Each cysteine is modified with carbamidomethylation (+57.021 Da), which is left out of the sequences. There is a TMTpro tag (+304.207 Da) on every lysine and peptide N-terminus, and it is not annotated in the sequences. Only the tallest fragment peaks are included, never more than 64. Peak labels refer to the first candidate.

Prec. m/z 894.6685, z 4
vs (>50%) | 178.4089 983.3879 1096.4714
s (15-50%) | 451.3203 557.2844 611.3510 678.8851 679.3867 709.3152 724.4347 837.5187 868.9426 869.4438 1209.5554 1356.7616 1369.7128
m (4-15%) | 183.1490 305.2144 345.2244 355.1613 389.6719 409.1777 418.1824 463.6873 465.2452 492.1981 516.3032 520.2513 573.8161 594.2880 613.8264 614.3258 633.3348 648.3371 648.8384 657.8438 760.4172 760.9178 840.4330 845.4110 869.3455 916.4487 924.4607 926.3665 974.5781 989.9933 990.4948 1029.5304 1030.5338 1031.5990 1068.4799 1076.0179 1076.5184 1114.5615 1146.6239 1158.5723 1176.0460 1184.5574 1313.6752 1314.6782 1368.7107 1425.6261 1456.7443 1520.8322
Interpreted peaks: {"451.32": "y1", "611.35": "y2", "724.43": "y3", "837.52": "y4", "974.58": "y5", "1031.60": "y6", "516.30": "y6 2+", "1146.62": "y7", "573.82": "y7 2+", "1356.76": "y9", "678.89": "y9 2+", "760.42": "y10 2+", "840.43": "y11 2+", "868.94": "y12 2+", "989.99": "y14 2+", "1076.02": "y16 2+", "465.25": "b1", "594.29": "b2", "709.32": "b3", "869.35": "b4", "926.37": "b5", "983.39": "b6", "1096.47": "b7", "1209.56": "b8", "1425.63": "b10", "924.46": "y13-NH3 2+", "1068.48": "a7", "520.25": "int. PLDGH", "633.33": "int. PLDGHI", "305.21": "cleaved tag", "679.39": "y9 2+ 13C", "760.92": "y10 2+ 13C", "869.44": "y12 2+ 13C", "990.49": "y14 2+ 13C", "1076.52": "y16 2+ 13C"}
Best match: CEDCGGLLSEGDNQGCYPLDGHILCK, almost certain, 99%
Modifications: only the fixed ones; Calculated mass: 3574.6446 Da; Precursor error: +0.1 ppm; Cleavages seen: 21 of 25; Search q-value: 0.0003; Protein: Lipoma-preferred partner (LPP, Q93052); Protein's organism: Homo sapiens; Residues the ladder does not order: S9-E10, G11-D12, N13-Q14, P18-L19
Looks chimeric with: HLGSQGGGDLSPLELADVNGDGLR (3+, m/z 894.46): y3 345.22, y8 845.41, y9 916.45, y10 1029.53, y11 1158.57, b11 1313.68, y13 1368.71

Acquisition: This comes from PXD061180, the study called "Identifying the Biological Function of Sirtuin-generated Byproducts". Material from Homo sapiens was analysed. The sample: strain: HCT116; material: cell lysate; extract: soluble fraction after 48-58 °C heat gradient; multiplexed treatments: water control, O-acetyl-ADP-ribose, ADP-ribose, nicotinamide, NAD, AMP (1 mM each). Peptides were generated by digestion with trypsin. MS/MS on Orbitrap Fusion Lumos, fragmentation by HCD.